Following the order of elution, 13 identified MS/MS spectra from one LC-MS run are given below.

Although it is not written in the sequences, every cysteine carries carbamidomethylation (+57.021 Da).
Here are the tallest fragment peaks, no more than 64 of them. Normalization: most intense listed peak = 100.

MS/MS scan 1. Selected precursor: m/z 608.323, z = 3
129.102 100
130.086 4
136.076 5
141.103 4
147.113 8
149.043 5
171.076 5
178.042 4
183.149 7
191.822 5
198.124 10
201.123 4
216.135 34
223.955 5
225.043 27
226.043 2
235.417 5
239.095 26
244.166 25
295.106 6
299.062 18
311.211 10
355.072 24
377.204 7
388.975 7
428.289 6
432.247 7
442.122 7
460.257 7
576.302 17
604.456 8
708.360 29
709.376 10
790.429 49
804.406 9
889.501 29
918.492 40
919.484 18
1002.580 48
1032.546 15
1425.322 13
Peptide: SKASTSTKNPLFESTPK - high, 90%
Modifications: none
Molecular formula: C79H131N21O28
Bonds covered: 7 of 16
Annotated peaks:
129.102 100 y1-H2O
130.086 4 y1-NH3
136.076 5 unknown
141.103 4 unknown
147.113 8 y1
149.043 5 unknown
171.076 5 unknown
178.042 4 unknown
183.149 7 unknown
191.822 5 unknown
198.124 10 b2-H2O
201.123 4 unknown
216.135 34 b2
223.955 5 unknown
225.043 27 unknown
226.043 2 unknown
235.417 5 unknown
239.095 26 unknown
244.166 25 y2
295.106 6 unknown
299.062 18 unknown
311.211 10 unknown
355.072 24 unknown
377.204 7 unknown
388.975 7 unknown
428.289 6 unknown
432.247 7 y4
442.122 7 unknown
460.257 7 unknown
576.302 17 unknown
604.456 8 unknown
708.360 29 y6
709.376 10 unknown
790.429 49 unknown
804.406 9 y15²⁺
889.501 29 unknown
918.492 40 y8
919.484 18 unknown
1002.580 48 unknown
1032.546 15 y9
1425.322 13 unknown

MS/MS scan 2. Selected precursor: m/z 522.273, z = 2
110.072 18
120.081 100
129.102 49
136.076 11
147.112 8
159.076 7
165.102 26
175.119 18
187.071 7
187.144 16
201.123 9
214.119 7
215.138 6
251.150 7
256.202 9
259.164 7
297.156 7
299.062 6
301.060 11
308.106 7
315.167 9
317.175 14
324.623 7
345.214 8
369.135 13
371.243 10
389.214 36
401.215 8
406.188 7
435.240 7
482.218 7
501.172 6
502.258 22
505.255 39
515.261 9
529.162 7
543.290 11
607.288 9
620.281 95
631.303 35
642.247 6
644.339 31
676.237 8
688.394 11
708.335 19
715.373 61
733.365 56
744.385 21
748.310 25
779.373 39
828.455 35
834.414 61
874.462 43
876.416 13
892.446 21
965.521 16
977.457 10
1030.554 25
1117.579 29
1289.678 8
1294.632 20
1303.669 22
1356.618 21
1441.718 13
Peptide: EGLLETPER - high, 90%
Modifications: none
Molecular formula: C44H74N12O17
Bonds covered: 6 of 8
Annotated peaks:
110.072 18 unknown
120.081 100 unknown
129.102 49 unknown
136.076 11 unknown
147.112 8 unknown
159.076 7 a2
165.102 26 unknown
175.119 18 y1
187.071 7 b2
187.144 16 unknown
201.123 9 unknown
214.119 7 unknown
215.138 6 unknown
251.150 7 unknown
256.202 9 unknown
259.164 7 unknown
297.156 7 unknown
299.062 6 unknown
301.060 11 unknown
308.106 7 unknown
315.167 9 unknown
317.175 14 unknown
324.623 7 unknown
345.214 8 unknown
369.135 13 unknown
371.243 10 unknown
389.214 36 unknown
401.215 8 y3
406.188 7 unknown
435.240 7 unknown
482.218 7 unknown
501.172 6 unknown
502.258 22 y4
505.255 39 unknown
515.261 9 unknown
529.162 7 unknown
543.290 11 unknown
607.288 9 unknown
620.281 95 unknown
631.303 35 y5
642.247 6 unknown
644.339 31 unknown
676.237 8 unknown
688.394 11 unknown
708.335 19 unknown
715.373 61 unknown
733.365 56 unknown
744.385 21 y6
748.310 25 unknown
779.373 39 unknown
828.455 35 unknown
834.414 61 unknown
874.462 43 unknown
876.416 13 unknown
892.446 21 unknown
965.521 16 unknown
977.457 10 unknown
1030.554 25 unknown
1117.579 29 unknown
1289.678 8 unknown
1294.632 20 unknown
1303.669 22 unknown
1356.618 21 unknown
1441.718 13 unknown
Probably co-isolated: FCACHLATGDM(+15.99)LR [z=3] - 308.106 -> b2; 435.240 -> y3; 607.288 -> y5; 676.237 -> b5; 708.335 -> y6; 779.373 -> y7

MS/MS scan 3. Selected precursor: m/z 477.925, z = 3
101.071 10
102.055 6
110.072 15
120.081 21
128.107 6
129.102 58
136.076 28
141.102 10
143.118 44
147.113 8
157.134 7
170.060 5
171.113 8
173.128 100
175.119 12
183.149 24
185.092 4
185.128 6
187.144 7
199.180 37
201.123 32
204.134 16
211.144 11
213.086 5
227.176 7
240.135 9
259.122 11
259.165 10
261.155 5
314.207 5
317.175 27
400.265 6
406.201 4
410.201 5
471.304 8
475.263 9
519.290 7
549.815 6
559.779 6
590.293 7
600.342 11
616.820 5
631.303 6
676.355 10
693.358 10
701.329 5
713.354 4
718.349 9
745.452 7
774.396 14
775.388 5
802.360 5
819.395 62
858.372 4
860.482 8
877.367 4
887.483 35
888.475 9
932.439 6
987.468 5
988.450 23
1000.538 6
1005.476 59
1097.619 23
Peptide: TVLIWTQDRDGK - very high, 99%
Modifications: none
Molecular formula: C63H102N18O20
Bonds covered: 9 of 11
Annotated peaks:
101.071 10 immonium Q
102.055 6 unknown
110.072 15 unknown
120.081 21 unknown
128.107 6 unknown
129.102 58 y1-H2O
136.076 28 unknown
141.102 10 unknown
143.118 44 unknown
147.113 8 y1
157.134 7 unknown
170.060 5 unknown
171.113 8 unknown
173.128 100 a2
175.119 12 unknown
183.149 24 unknown
185.092 4 unknown
185.128 6 unknown
187.144 7 unknown
199.180 37 unknown
201.123 32 b2
204.134 16 y2
211.144 11 unknown
213.086 5 unknown
227.176 7 unknown
240.135 9 unknown
259.122 11 unknown
259.165 10 unknown
261.155 5 unknown
314.207 5 b3
317.175 27 unknown
400.265 6 unknown
406.201 4 unknown
410.201 5 y7²⁺
471.304 8 unknown
475.263 9 y4
519.290 7 unknown
549.815 6 unknown
559.779 6 y9²⁺
590.293 7 y5
600.342 11 unknown
616.820 5 unknown
631.303 6 unknown
676.355 10 unknown
693.358 10 unknown
701.329 5 unknown
713.354 4 unknown
718.349 9 y6
745.452 7 unknown
774.396 14 unknown
775.388 5 unknown
802.360 5 unknown
819.395 62 y7
858.372 4 unknown
860.482 8 unknown
877.367 4 unknown
887.483 35 unknown
888.475 9 unknown
932.439 6 unknown
987.468 5 y8-H2O
988.450 23 y8-NH3
1000.538 6 unknown
1005.476 59 y8
1097.619 23 unknown

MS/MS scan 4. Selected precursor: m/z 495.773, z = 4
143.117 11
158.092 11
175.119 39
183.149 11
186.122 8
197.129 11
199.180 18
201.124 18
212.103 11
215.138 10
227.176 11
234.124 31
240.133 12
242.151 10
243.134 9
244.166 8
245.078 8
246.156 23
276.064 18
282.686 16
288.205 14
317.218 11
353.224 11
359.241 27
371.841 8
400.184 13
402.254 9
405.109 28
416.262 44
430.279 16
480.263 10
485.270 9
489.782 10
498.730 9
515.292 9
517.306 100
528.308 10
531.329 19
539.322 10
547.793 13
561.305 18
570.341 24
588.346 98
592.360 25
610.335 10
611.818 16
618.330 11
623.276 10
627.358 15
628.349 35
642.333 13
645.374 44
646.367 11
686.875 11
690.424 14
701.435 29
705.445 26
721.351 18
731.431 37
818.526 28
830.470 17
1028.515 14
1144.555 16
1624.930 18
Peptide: KHNVLLICDEIQTGIAR - very high, 99%
Modifications: only the fixed ones
Molecular formula: C85H146N26O26S
Bonds covered: 11 of 16
Annotated peaks:
143.117 11 unknown
158.092 11 y1-NH3
175.119 39 y1
183.149 11 unknown
186.122 8 unknown
197.129 11 unknown
199.180 18 unknown
201.124 18 unknown
212.103 11 unknown
215.138 10 unknown
227.176 11 unknown
234.124 31 unknown
240.133 12 unknown
242.151 10 internal GIA
243.134 9 unknown
244.166 8 unknown
245.078 8 unknown
246.156 23 y2
276.064 18 unknown
282.686 16 unknown
288.205 14 unknown
317.218 11 unknown
353.224 11 b6²⁺
359.241 27 y3
371.841 8 unknown
400.184 13 unknown
402.254 9 unknown
405.109 28 internal CDE
416.262 44 y4
430.279 16 unknown
480.263 10 unknown
485.270 9 unknown
489.782 10 b8²⁺
498.730 9 unknown
515.292 9 unknown
517.306 100 y5
528.308 10 unknown
531.329 19 unknown
539.322 10 unknown
547.793 13 unknown
561.305 18 unknown
570.341 24 unknown
588.346 98 unknown
592.360 25 b5
610.335 10 unknown
611.818 16 b10²⁺
618.330 11 unknown
623.276 10 unknown
627.358 15 y6-H2O
628.349 35 y6-NH3
642.333 13 unknown
645.374 44 y6
646.367 11 unknown
686.875 11 unknown
690.424 14 unknown
701.435 29 unknown
705.445 26 b6
721.351 18 unknown
731.431 37 unknown
818.526 28 b7
830.470 17 unknown
1028.515 14 unknown
1144.555 16 y10-H2O
1624.930 18 unknown

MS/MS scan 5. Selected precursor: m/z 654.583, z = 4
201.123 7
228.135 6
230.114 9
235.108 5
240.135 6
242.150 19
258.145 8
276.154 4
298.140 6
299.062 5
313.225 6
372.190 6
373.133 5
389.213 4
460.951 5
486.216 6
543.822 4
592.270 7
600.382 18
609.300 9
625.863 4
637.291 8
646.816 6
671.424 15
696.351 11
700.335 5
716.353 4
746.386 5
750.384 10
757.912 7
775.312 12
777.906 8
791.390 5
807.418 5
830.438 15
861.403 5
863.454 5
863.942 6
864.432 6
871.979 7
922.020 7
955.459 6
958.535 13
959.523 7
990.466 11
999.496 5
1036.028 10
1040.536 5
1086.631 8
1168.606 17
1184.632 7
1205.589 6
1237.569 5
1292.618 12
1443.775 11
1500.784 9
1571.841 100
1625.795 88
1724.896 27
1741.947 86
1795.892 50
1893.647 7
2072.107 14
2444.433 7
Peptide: TQDTVDDVGIGAEDIKKGAEAINQK - high, 90%
Modifications: none
Molecular formula: C109H183N31O43
Bonds covered: 11 of 24
Annotated peaks:
201.123 7 internal TV
228.135 6 internal IN
230.114 9 b2
235.108 5 unknown
240.135 6 unknown
242.150 19 internal IGA
258.145 8 y2-NH3
276.154 4 unknown
298.140 6 unknown
299.062 5 unknown
313.225 6 unknown
372.190 6 y3-NH3
373.133 5 internal GAED
389.213 4 y3
460.951 5 unknown
486.216 6 unknown
543.822 4 y10²⁺
592.270 7 unknown
600.382 18 unknown
609.300 9 unknown
625.863 4 unknown
637.291 8 unknown
646.816 6 unknown
671.424 15 unknown
696.351 11 unknown
700.335 5 unknown
716.353 4 unknown
746.386 5 unknown
750.384 10 unknown
757.912 7 y14²⁺
775.312 12 b7
777.906 8 y15-NH3²⁺
791.390 5 unknown
807.418 5 unknown
830.438 15 y8
861.403 5 unknown
863.454 5 unknown
863.942 6 unknown
864.432 6 unknown
871.979 7 unknown
922.020 7 unknown
955.459 6 unknown
958.535 13 y9
959.523 7 unknown
990.466 11 unknown
999.496 5 unknown
1036.028 10 y20²⁺
1040.536 5 unknown
1086.631 8 y10
1168.606 17 unknown
1184.632 7 unknown
1205.589 6 unknown
1237.569 5 unknown
1292.618 12 unknown
1443.775 11 y13
1500.784 9 unknown
1571.841 100 y15
1625.795 88 unknown
1724.896 27 unknown
1741.947 86 y17
1795.892 50 unknown
1893.647 7 unknown
2072.107 14 unknown
2444.433 7 unknown

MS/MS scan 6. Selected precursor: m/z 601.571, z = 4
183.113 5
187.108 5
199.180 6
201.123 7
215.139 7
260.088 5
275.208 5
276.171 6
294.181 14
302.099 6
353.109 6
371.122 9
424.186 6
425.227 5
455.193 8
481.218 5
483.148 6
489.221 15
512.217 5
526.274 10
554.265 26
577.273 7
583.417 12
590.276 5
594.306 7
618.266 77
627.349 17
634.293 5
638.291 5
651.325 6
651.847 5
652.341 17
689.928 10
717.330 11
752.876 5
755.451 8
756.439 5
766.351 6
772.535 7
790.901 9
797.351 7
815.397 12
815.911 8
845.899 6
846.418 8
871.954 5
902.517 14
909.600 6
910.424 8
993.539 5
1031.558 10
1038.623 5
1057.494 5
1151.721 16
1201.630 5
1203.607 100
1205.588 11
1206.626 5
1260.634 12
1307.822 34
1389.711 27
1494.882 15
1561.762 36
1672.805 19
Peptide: GATHNLGDGSDAGVIEHLVSVVKK - high, 90%
Modifications: none
Molecular formula: C103H171N31O35
Bonds covered: 11 of 23
Annotated peaks:
183.113 5 unknown
187.108 5 unknown
199.180 6 unknown
201.123 7 unknown
215.139 7 unknown
260.088 5 internal DGS
275.208 5 y2
276.171 6 unknown
294.181 14 unknown
302.099 6 unknown
353.109 6 unknown
371.122 9 unknown
424.186 6 unknown
425.227 5 unknown
455.193 8 unknown
481.218 5 b5
483.148 6 unknown
489.221 15 unknown
512.217 5 unknown
526.274 10 unknown
554.265 26 unknown
577.273 7 b6-NH3
583.417 12 unknown
590.276 5 unknown
594.306 7 b6
618.266 77 b14-NH3²⁺
627.349 17 unknown
634.293 5 b7-NH3
638.291 5 unknown
651.325 6 b7
651.847 5 unknown
652.341 17 unknown
689.928 10 y13²⁺
717.330 11 unknown
752.876 5 unknown
755.451 8 unknown
756.439 5 unknown
766.351 6 b8
772.535 7 y7
790.901 9 unknown
797.351 7 unknown
815.397 12 unknown
815.911 8 unknown
845.899 6 unknown
846.418 8 unknown
871.954 5 unknown
902.517 14 unknown
909.600 6 y8
910.424 8 unknown
993.539 5 unknown
1031.558 10 unknown
1038.623 5 y9
1057.494 5 unknown
1151.721 16 y10
1201.630 5 unknown
1203.607 100 unknown
1205.588 11 unknown
1206.626 5 unknown
1260.634 12 unknown
1307.822 34 y12
1389.711 27 unknown
1494.882 15 unknown
1561.762 36 unknown
1672.805 19 unknown
Probably co-isolated: RM(+15.99)GQEVEGDSVGDEFKGYIFK [z=4] - 294.181 -> y2; 627.349 -> y5; 755.451 -> y6; 902.517 -> y7; 1031.558 -> y8; 1203.607 -> y10; 1389.711 -> y12; 1561.762 -> y14

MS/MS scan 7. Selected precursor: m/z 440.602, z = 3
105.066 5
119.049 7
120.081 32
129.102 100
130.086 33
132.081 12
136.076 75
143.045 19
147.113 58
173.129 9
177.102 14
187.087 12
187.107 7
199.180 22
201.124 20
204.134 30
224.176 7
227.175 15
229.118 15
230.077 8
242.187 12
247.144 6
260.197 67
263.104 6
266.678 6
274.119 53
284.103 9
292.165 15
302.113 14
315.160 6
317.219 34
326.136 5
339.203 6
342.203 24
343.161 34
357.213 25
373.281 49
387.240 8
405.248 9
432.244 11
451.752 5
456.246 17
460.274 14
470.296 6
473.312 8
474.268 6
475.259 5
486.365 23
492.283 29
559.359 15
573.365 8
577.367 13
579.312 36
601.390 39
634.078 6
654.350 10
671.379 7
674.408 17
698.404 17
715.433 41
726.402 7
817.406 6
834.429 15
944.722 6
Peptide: YKLSINDLLIK - very high, 99%
Modifications: none
Molecular formula: C62H106N14O17
Bonds covered: 9 of 10
Annotated peaks:
105.066 5 unknown
119.049 7 unknown
120.081 32 unknown
129.102 100 y1-H2O
130.086 33 y1-NH3
132.081 12 unknown
136.076 75 immonium Y
143.045 19 unknown
147.113 58 y1
173.129 9 unknown
177.102 14 unknown
187.087 12 unknown
187.107 7 unknown
199.180 22 unknown
201.124 20 unknown
204.134 30 unknown
224.176 7 unknown
227.175 15 unknown
229.118 15 unknown
230.077 8 unknown
242.187 12 y2-H2O
247.144 6 unknown
260.197 67 y2
263.104 6 unknown
266.678 6 unknown
274.119 53 unknown
284.103 9 unknown
292.165 15 b2
302.113 14 unknown
315.160 6 unknown
317.219 34 unknown
326.136 5 unknown
339.203 6 unknown
342.203 24 internal DLL
343.161 34 internal IND
357.213 25 unknown
373.281 49 y3
387.240 8 b3-H2O
405.248 9 b3
432.244 11 unknown
451.752 5 unknown
456.246 17 internal INDL
460.274 14 unknown
470.296 6 unknown
473.312 8 unknown
474.268 6 b8²⁺
475.259 5 b4-NH3
486.365 23 y4
492.283 29 b4
559.359 15 unknown
573.365 8 unknown
577.367 13 unknown
579.312 36 unknown
601.390 39 y5
634.078 6 unknown
654.350 10 unknown
671.379 7 unknown
674.408 17 unknown
698.404 17 y6-NH3
715.433 41 y6
726.402 7 unknown
817.406 6 b7-NH3
834.429 15 b7
944.722 6 unknown

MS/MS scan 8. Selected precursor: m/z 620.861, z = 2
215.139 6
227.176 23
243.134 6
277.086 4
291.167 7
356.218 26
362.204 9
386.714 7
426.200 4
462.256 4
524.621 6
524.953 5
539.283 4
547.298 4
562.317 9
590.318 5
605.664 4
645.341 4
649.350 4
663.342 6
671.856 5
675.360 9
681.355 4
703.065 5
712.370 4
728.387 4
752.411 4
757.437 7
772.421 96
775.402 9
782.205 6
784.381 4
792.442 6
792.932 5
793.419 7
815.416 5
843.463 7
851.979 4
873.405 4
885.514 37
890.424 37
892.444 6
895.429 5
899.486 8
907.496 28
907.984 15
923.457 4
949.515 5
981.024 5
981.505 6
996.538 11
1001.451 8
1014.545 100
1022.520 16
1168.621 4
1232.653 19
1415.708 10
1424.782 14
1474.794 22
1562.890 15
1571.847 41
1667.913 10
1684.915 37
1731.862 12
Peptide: LIELPNVDLSK - very high, 99%
Modifications: none
Molecular formula: C56H97N13O18
Bonds covered: 4 of 10
Annotated peaks:
215.139 6 unknown
227.176 23 b2
243.134 6 unknown
277.086 4 unknown
291.167 7 unknown
356.218 26 b3
362.204 9 unknown
386.714 7 y7²⁺
426.200 4 internal PNVD
462.256 4 y4
524.621 6 unknown
524.953 5 unknown
539.283 4 internal PNVDL
547.298 4 unknown
562.317 9 unknown
590.318 5 unknown
605.664 4 unknown
645.341 4 unknown
649.350 4 unknown
663.342 6 unknown
671.856 5 unknown
675.360 9 unknown
681.355 4 unknown
703.065 5 unknown
712.370 4 unknown
728.387 4 unknown
752.411 4 unknown
757.437 7 unknown
772.421 96 y7
775.402 9 unknown
782.205 6 unknown
784.381 4 unknown
792.442 6 unknown
792.932 5 unknown
793.419 7 unknown
815.416 5 unknown
843.463 7 unknown
851.979 4 unknown
873.405 4 unknown
885.514 37 unknown
890.424 37 unknown
892.444 6 unknown
895.429 5 unknown
899.486 8 unknown
907.496 28 unknown
907.984 15 unknown
923.457 4 unknown
949.515 5 unknown
981.024 5 unknown
981.505 6 unknown
996.538 11 y9-H2O
1001.451 8 unknown
1014.545 100 y9
1022.520 16 unknown
1168.621 4 unknown
1232.653 19 unknown
1415.708 10 unknown
1424.782 14 unknown
1474.794 22 unknown
1562.890 15 unknown
1571.847 41 unknown
1667.913 10 unknown
1684.915 37 unknown
1731.862 12 unknown

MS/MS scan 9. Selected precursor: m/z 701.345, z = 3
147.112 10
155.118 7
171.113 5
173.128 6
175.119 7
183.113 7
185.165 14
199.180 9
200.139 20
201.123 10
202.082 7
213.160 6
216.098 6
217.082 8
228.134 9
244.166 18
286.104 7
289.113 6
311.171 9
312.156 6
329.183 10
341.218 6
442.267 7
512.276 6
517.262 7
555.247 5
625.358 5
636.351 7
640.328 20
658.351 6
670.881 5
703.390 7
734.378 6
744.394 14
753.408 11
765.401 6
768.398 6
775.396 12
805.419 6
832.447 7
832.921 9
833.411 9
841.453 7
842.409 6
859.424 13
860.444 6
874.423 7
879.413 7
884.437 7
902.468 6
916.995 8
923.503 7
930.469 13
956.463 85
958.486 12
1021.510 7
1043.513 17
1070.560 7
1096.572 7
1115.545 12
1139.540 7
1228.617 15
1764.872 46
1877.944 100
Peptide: QSILSEISSNSPDNLDASPK - very high, 99%
Modifications: none
Molecular formula: C87H144N24O36
Bonds covered: 11 of 19
Annotated peaks:
147.112 10 y1
155.118 7 unknown
171.113 5 unknown
173.128 6 unknown
175.119 7 unknown
183.113 7 unknown
185.165 14 unknown
199.180 9 unknown
200.139 20 unknown
201.123 10 unknown
202.082 7 unknown
213.160 6 unknown
216.098 6 b2
217.082 8 unknown
228.134 9 unknown
244.166 18 y2
286.104 7 unknown
289.113 6 internal SSN
311.171 9 b3-H2O
312.156 6 b3-NH3
329.183 10 b3
341.218 6 unknown
442.267 7 b4
512.276 6 b5-NH3
517.262 7 y5
555.247 5 unknown
625.358 5 unknown
636.351 7 unknown
640.328 20 b6-H2O
658.351 6 b6
670.881 5 unknown
703.390 7 unknown
734.378 6 unknown
744.394 14 y7
753.408 11 b7-H2O
765.401 6 unknown
768.398 6 unknown
775.396 12 unknown
805.419 6 unknown
832.447 7 unknown
832.921 9 unknown
833.411 9 unknown
841.453 7 unknown
842.409 6 unknown
859.424 13 y8
860.444 6 unknown
874.423 7 unknown
879.413 7 unknown
884.437 7 unknown
902.468 6 unknown
916.995 8 unknown
923.503 7 unknown
930.469 13 unknown
956.463 85 y9
958.486 12 unknown
1021.510 7 unknown
1043.513 17 y10
1070.560 7 unknown
1096.572 7 unknown
1115.545 12 unknown
1139.540 7 y11-H2O
1228.617 15 unknown
1764.872 46 unknown
1877.944 100 unknown

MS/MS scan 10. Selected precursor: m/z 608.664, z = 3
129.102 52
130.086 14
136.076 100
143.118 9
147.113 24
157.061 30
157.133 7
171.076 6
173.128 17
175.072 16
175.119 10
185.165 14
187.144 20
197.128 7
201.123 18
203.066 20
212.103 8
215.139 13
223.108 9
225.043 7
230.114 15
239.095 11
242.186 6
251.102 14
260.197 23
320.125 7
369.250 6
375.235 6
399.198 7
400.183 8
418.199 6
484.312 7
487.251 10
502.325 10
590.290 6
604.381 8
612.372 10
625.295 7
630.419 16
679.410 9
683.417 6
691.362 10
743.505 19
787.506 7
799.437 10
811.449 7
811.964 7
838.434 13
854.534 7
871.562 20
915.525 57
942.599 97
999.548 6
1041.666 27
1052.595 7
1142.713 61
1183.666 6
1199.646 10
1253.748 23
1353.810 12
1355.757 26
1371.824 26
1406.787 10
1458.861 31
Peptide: SDYSTQTVAQLKEILK - very high, 99%
Modifications: none
Molecular formula: C80H134N20O28
Bonds covered: 13 of 15
Annotated peaks:
129.102 52 y1-H2O
130.086 14 y1-NH3
136.076 100 immonium Y
143.118 9 unknown
147.113 24 y1
157.061 30 unknown
157.133 7 unknown
171.076 6 unknown
173.128 17 internal TV-CO
175.072 16 a2
175.119 10 unknown
185.165 14 unknown
187.144 20 y3²⁺
197.128 7 unknown
201.123 18 internal TV
203.066 20 b2
212.103 8 internal TQ-H2O
215.139 13 unknown
223.108 9 internal YS-CO
225.043 7 unknown
230.114 15 internal TQ
239.095 11 unknown
242.186 6 y2-H2O
251.102 14 internal YS
260.197 23 y2
320.125 7 unknown
369.250 6 unknown
375.235 6 unknown
399.198 7 unknown
400.183 8 unknown
418.199 6 unknown
484.312 7 y4-H2O
487.251 10 unknown
502.325 10 y4
590.290 6 unknown
604.381 8 unknown
612.372 10 unknown
625.295 7 unknown
630.419 16 y5
679.410 9 unknown
683.417 6 unknown
691.362 10 unknown
743.505 19 y6
787.506 7 unknown
799.437 10 unknown
811.449 7 unknown
811.964 7 unknown
838.434 13 unknown
854.534 7 y7-NH3
871.562 20 y7
915.525 57 unknown
942.599 97 y8
999.548 6 unknown
1041.666 27 y9
1052.595 7 unknown
1142.713 61 y10
1183.666 6 unknown
1199.646 10 unknown
1253.748 23 y11-NH3
1353.810 12 y12-H2O
1355.757 26 unknown
1371.824 26 y12
1406.787 10 unknown
1458.861 31 y13

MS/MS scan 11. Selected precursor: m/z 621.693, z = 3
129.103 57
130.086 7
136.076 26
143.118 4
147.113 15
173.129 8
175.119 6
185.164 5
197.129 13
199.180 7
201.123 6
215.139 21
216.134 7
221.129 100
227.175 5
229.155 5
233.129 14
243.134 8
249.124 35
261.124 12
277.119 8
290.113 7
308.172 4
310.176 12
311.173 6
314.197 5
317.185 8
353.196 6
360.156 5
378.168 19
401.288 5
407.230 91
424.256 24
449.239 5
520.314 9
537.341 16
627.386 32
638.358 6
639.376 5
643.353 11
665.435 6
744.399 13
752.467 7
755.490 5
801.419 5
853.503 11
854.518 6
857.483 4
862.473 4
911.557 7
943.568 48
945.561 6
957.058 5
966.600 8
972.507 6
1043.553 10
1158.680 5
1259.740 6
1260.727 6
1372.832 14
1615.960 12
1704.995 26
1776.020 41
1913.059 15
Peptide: TFEILTSKPVNLIPYK - very high, 99%
Modifications: none
Molecular formula: C89H143N19O24
Bonds covered: 10 of 15
Annotated peaks:
129.103 57 y1-H2O
130.086 7 y1-NH3
136.076 26 immonium Y
143.118 4 unknown
147.113 15 y1
173.129 8 unknown
175.119 6 unknown
185.164 5 unknown
197.129 13 internal PV
199.180 7 internal IL-CO
201.123 6 unknown
215.139 21 internal LT
216.134 7 internal SK
221.129 100 a2
227.175 5 internal IL
229.155 5 unknown
233.129 14 internal PY-CO
243.134 8 internal EI
249.124 35 b2
261.124 12 internal PY
277.119 8 internal FE
290.113 7 unknown
308.172 4 unknown
310.176 12 y2
311.173 6 internal PVN
314.197 5 unknown
317.185 8 internal TSK
353.196 6 unknown
360.156 5 b3-H2O
378.168 19 b3
401.288 5 unknown
407.230 91 y3
424.256 24 internal PVNL
449.239 5 unknown
520.314 9 y4
537.341 16 internal PVNLI
627.386 32 unknown
638.358 6 unknown
639.376 5 unknown
643.353 11 unknown
665.435 6 unknown
744.399 13 unknown
752.467 7 unknown
755.490 5 unknown
801.419 5 unknown
853.503 11 unknown
854.518 6 unknown
857.483 4 unknown
862.473 4 unknown
911.557 7 unknown
943.568 48 y8
945.561 6 unknown
957.058 5 unknown
966.600 8 unknown
972.507 6 unknown
1043.553 10 unknown
1158.680 5 y10
1259.740 6 y11
1260.727 6 unknown
1372.832 14 y12
1615.960 12 unknown
1704.995 26 unknown
1776.020 41 unknown
1913.059 15 unknown

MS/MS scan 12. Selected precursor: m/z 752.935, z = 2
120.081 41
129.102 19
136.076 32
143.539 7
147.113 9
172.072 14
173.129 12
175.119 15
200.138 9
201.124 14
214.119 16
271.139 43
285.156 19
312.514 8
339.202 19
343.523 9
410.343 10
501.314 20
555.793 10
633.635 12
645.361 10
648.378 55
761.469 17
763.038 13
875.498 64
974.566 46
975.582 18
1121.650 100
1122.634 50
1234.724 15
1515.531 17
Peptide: VNGIFVNIFGGIVR - very high, 99%
Modifications: none
Molecular formula: C71H113N19O17
Bonds covered: 9 of 13
Annotated peaks:
120.081 41 immonium F
129.102 19 unknown
136.076 32 unknown
143.539 7 unknown
147.113 9 unknown
172.072 14 internal NG
173.129 12 unknown
175.119 15 y1
200.138 9 unknown
201.124 14 unknown
214.119 16 b2
271.139 43 b3
285.156 19 internal NGI
312.514 8 unknown
339.202 19 unknown
343.523 9 unknown
410.343 10 unknown
501.314 20 y5
555.793 10 unknown
633.635 12 unknown
645.361 10 unknown
648.378 55 y6
761.469 17 y7
763.038 13 unknown
875.498 64 y8
974.566 46 y9
975.582 18 unknown
1121.650 100 y10
1122.634 50 unknown
1234.724 15 y11
1515.531 17 unknown

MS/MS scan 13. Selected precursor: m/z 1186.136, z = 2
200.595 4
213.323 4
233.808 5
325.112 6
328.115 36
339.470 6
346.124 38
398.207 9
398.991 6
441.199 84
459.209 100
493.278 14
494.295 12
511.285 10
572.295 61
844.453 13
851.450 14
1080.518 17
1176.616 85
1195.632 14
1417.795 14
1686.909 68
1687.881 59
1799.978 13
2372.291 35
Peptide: (+42.01)-SDTIILPGDKLPIDEDIFTVK - high, 90%
Modifications: acetylation on the N-terminus
Molecular formula: C108H175N23O36
Bonds covered: 8 of 20
Annotated peaks:
200.595 4 unknown
213.323 4 unknown
233.808 5 unknown
325.112 6 unknown
328.115 36 b3-H2O
339.470 6 unknown
346.124 38 b3
398.207 9 internal PGDK
398.991 6 unknown
441.199 84 b4-H2O
459.209 100 b4
493.278 14 unknown
494.295 12 y4
511.285 10 internal PGDKL
572.295 61 b5
844.453 13 unknown
851.450 14 y7
1080.518 17 unknown
1176.616 85 y10
1195.632 14 unknown
1417.795 14 y12
1686.909 68 y15
1687.881 59 unknown
1799.978 13 y16
2372.291 35 unknown

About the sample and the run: Source species: Candida albicans. Conditions of this sample: strain: T0; genotype: wild type; material: cells; medium: YPD; time: exponential phase (OD 1.0-1.5). For digestion, trypsin was used. Spectrometer: Q Exactive.